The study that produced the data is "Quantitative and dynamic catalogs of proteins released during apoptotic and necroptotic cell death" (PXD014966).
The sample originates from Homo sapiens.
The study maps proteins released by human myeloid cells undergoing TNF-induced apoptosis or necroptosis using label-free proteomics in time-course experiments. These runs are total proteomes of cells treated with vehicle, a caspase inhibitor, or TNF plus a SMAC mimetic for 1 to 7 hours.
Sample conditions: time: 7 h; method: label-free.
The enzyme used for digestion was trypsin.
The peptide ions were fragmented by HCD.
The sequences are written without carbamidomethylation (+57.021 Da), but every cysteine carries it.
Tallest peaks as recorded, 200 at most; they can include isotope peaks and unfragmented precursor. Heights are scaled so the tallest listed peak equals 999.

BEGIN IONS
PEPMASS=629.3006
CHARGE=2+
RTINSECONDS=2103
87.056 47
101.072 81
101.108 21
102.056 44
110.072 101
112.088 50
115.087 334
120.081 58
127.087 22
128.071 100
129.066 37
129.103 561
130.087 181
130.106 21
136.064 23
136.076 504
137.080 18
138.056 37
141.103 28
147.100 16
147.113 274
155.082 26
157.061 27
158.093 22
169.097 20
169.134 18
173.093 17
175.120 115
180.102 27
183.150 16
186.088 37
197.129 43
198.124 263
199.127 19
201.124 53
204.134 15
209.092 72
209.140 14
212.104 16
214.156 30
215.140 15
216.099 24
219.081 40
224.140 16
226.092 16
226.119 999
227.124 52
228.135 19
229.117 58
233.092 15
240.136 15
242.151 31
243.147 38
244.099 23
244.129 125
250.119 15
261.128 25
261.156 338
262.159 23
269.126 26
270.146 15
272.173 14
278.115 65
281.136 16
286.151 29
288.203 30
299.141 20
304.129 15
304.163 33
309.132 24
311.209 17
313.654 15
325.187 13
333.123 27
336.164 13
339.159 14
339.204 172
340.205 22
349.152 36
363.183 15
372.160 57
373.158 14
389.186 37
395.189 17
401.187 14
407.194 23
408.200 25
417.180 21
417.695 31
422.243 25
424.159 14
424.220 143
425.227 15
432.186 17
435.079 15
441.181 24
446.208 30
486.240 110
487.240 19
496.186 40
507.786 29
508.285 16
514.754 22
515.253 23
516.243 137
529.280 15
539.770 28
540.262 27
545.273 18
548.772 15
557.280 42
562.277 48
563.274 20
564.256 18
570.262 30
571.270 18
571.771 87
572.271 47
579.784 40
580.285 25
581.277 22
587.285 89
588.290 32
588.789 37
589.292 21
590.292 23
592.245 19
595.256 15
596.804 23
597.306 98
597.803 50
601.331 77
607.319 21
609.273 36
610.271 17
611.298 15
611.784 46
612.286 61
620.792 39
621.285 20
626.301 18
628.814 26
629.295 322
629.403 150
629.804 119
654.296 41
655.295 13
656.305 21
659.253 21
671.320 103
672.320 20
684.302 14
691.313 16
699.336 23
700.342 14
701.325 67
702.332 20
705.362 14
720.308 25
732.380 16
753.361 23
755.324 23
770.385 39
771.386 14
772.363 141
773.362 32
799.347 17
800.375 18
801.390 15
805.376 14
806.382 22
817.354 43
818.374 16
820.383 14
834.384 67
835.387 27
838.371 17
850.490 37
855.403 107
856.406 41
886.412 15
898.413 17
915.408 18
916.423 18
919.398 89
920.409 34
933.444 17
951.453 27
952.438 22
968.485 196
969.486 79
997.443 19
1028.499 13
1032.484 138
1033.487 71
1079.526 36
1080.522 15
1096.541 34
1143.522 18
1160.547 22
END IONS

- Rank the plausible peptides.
  PQLM(ox)ANYYNK (very strong)

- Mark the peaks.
  N immonium (87.056) | Q immonium (101.072) | K immonium (101.108) | y1-H2O (129.103) | y1-NH3 (130.087) | y1-H2O iso1 (130.106) | Y immonium (136.076) | Y immonium iso1 (137.080) | y1 (147.113) | internal AN-CO (158.093) | internal AN (186.088) | a2 (198.124) | a2 iso1 (199.127) | b2-NH3 (209.092) | internal QL-CO (214.156) | internal M(ox)A (219.081) | b2 (226.119) | b2 iso1 (227.124) | internal QL (242.151) | y2-H2O (243.147) | y2-NH3 (244.129) | internal NY-CO (250.119) | internal LM(ox) (261.128) | y2 (261.156) | y2 iso1 (262.159) | internal NY (278.115) | a3 (311.209) | internal M(ox)AN (333.123) | b3 (339.204) | b3 iso1 (340.205) | internal ANY (349.152) | internal QLM(ox) (389.186) | y3-NH3 (407.194) | b4-CH4SO (422.243) | y3 (424.220) | y3 iso1 (425.227) | internal NYY (441.181) | internal LM(ox)AN (446.208) | b4 (486.240) | b4 iso1 (487.240) | internal M(ox)ANY (496.186) | a5 (529.280) | b5 (557.280) | y4-NH3 (570.262) | y4-NH3 iso1 (571.270) | y4 (587.285) | y4 iso1 (588.290) | y4 iso2 (589.292) | prec-CH4SO++ (597.306) | prec-CH4SO++ iso1 (597.803) | b6-CH4SO (607.319) | prec-NH3++ (620.792) | b6-NH3 (654.296) | b6-NH3 iso1 (655.295) | b6 (671.320) | b6 iso1 (672.320) | y5-NH3 (684.302) | y5 (701.325) | y5 iso1 (702.332) | b7-CH4SO (770.385) | b7-CH4SO iso1 (771.386) | y6 (772.363) | y6 iso1 (773.362) | b7-NH3 (817.354) | b7 (834.384) | b7 iso1 (835.387) | y7-CH4SO (855.403) | y7-CH4SO iso1 (856.406) | y7 (919.398) | b8-CH4SO (933.444) | y8-CH4SO (968.485) | y8-CH4SO iso1 (969.486) | b8 (997.443) | y8 (1032.484) | y8 iso1 (1033.487) | y9-CH4SO (1096.541) | y9-NH3 (1143.522) | y9 (1160.547)

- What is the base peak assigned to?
  m/z 226.119 is b2: the first 2 residues (PQ), charge 1+.